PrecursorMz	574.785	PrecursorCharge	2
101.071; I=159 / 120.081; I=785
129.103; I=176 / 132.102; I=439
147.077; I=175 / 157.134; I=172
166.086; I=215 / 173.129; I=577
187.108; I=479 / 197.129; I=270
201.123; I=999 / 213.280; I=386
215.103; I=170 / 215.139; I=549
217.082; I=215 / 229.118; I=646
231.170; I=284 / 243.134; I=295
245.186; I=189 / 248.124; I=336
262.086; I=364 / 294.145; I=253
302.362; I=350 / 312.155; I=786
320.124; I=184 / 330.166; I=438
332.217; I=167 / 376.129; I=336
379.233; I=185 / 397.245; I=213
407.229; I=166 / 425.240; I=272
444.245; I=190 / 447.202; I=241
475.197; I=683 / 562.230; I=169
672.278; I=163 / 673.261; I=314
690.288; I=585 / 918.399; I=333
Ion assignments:
| m/z | ion |
|---|---|
| 132.102 | y1 |
| 231.170 | y2 |
| 262.086 | b2 |
| 376.129 | b3 |
| 475.197 | b4 |
| 562.230 | b5 |
| 690.288 | b7 |
| 918.399 | b9 |
| 672.278 | b7-H2O |
| 673.261 | b7-NH3 |
| 447.202 | a4 |
Proposed sequence: NM[Oxidation]NVSGALDVL (99%)
Modifications: oxidation on M2
Cleavages seen: 7 of 10
Neutral mass: 1147.555 Da
Termini: one end was not made by the enzyme

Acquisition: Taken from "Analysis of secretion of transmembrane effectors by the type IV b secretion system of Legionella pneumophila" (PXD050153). Sample: Legionella pneumophila. Proteolytic enzyme: trypsin. The measurements used Q Exactive as the mass spectrometer and HCD for fragmentation.